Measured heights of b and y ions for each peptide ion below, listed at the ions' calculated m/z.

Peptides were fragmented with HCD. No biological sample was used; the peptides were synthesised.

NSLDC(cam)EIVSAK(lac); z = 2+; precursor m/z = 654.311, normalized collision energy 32
202.082 100 b2
290.171 3 y2
295.181 1 y5 2+
315.166 46 b3
430.193 11 b4
590.224 1 b5
718.398 32 y6
719.266 2 b6
878.429 1 y7
993.456 6 y8
1106.540 3 y9

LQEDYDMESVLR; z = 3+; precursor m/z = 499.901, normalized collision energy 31
175.119 70 y1
237.655 1 y4 2+
242.150 32 b2
288.203 91 y2
367.697 5 y6 2+
371.193 29 b3
387.271 16 y3
425.210 7 y7 2+
474.303 100 y4
486.219 20 b4
603.346 72 y5
649.283 5 b5
734.387 4 y6
764.310 24 b6
849.413 6 y7
895.350 6 b7
1024.393 1 b8

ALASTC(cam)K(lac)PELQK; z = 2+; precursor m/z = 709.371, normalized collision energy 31
147.113 27 y1
185.128 96 b2
256.166 20 b3
275.171 15 y2
343.198 4 b4
388.255 9 y3
444.245 1 b5
487.752 7 y7 2+
581.792 1 y9 2+
604.276 3 b6
614.351 100 y5
804.392 2 b7
814.467 35 y6
1143.571 2 b10

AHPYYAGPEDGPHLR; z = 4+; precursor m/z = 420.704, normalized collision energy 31
175.119 90 y1
209.103 75 b2
213.135 4 y3 2+
261.661 3 y4 2+
288.203 33 y2
290.172 12 y5 2+
306.156 13 b3
307.491 27 y8 3+
326.498 1 y9 3+
347.685 10 y6 2+
350.177 5 y10 3+
352.164 5 b6 2+
380.674 5 b7 2+
412.206 44 y7 2+
460.733 71 y8 2+
469.219 25 b4
489.244 83 y9 2+
522.315 11 y4
524.762 8 y10 2+
579.336 100 y5
632.283 34 b5
694.363 48 y6
703.320 10 b6
760.341 5 b7
823.406 25 y7
1048.517 1 y10

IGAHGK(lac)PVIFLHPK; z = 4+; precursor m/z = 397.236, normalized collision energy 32
147.113 52 y1
171.113 13 b2
191.116 5 y3 2+
242.150 8 b3
244.166 85 y2
247.658 5 y4 2+
252.159 8 y6 3+
278.161 2 b8 3+
285.181 2 y7 3+
318.677 13 b6 2+
321.192 13 y5 2+
367.203 33 b7 2+
377.734 8 y6 2+
379.209 80 b4
384.238 1 y9 3+
403.245 32 y10 3+
416.737 41 b8 2+
473.279 1 b9 2+
475.795 6 y8 2+
494.309 100 y4
636.346 13 b6
641.377 83 y5
733.399 8 b7
754.461 72 y6
832.468 33 b8
853.529 7 y7
950.582 1 y8
1092.620 5 b10

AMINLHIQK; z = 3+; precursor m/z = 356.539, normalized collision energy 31
138.089 2 y2 2+
147.113 42 y1
194.631 1 y3 2+
203.085 24 b2
263.161 6 y4 2+
275.171 22 y2
319.703 7 y5 2+
376.724 33 y6 2+
388.255 26 y3
397.223 1 b7 2+
433.266 100 y7 2+
461.252 4 b8 2+
498.787 23 y8 2+
525.314 31 y4
638.398 43 y5
752.441 94 y6
865.525 8 y7

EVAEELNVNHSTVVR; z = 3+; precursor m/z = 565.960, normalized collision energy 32
175.119 81 y1
229.118 64 b2
274.187 21 y2
300.155 19 b3
349.701 23 y6 2+
373.256 7 y3
406.722 31 y7 2+
429.198 1 b4
474.303 18 y4
513.278 62 y9 2+
561.336 54 y5
568.273 1 b10 2+
569.820 88 y10 2+
634.341 100 y11 2+
671.325 3 b6
698.394 39 y6
698.863 45 y12 2+
734.381 98 y13 2+
785.368 1 b7
812.437 43 y7
884.436 1 b8
911.506 32 y8
1025.549 27 y9
1138.633 4 y10
1267.675 5 y11

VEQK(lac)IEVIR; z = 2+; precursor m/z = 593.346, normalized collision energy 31
175.119 63 y1
229.118 72 b2
279.150 10 b4 2+
288.203 28 y2
357.177 26 b3
387.271 29 y3
415.261 8 y6 2+
479.290 20 y7 2+
516.314 78 y4
543.811 2 y8 2+
557.293 28 b4
629.398 84 y5
670.377 3 b5
829.514 75 y6
957.573 100 y7
1086.615 26 y8

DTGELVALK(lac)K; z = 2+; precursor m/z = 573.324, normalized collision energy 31
147.113 43 y1
217.082 52 b2
274.103 15 b3
315.713 3 y5 2+
347.229 74 y2
372.255 1 y6 2+
403.146 39 b4
460.313 32 y3
516.230 13 b5
531.350 100 y4
615.298 10 b6
630.419 87 y5
743.503 61 y6
872.545 11 y7
929.567 55 y8

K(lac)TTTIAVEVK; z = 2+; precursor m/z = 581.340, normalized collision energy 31
147.113 42 y1
246.181 34 y2
302.171 50 b2
375.224 21 y3
403.219 20 b3
474.292 15 y4
504.266 12 b4
545.329 43 y5
617.350 2 b5
658.413 12 y6
759.461 39 y7
787.456 4 b7
860.509 100 y8
961.556 40 y9

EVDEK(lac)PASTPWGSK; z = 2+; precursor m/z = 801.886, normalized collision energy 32
147.113 11 y1
229.118 9 b2
234.145 1 y2
291.166 6 y3
344.145 7 b3
465.738 3 y9 2+
473.188 4 b4
477.246 4 y4
515.240 2 b9 2+
565.796 12 y10 2+
574.298 38 y5
673.304 5 b5
675.346 7 y6
685.317 1 b12 2+
728.833 1 b13 2+
762.378 15 y7
833.415 6 y8
928.426 1 b8
930.468 100 y9
1029.474 1 b9
1130.584 13 y10
1259.627 3 y11
1374.654 6 y12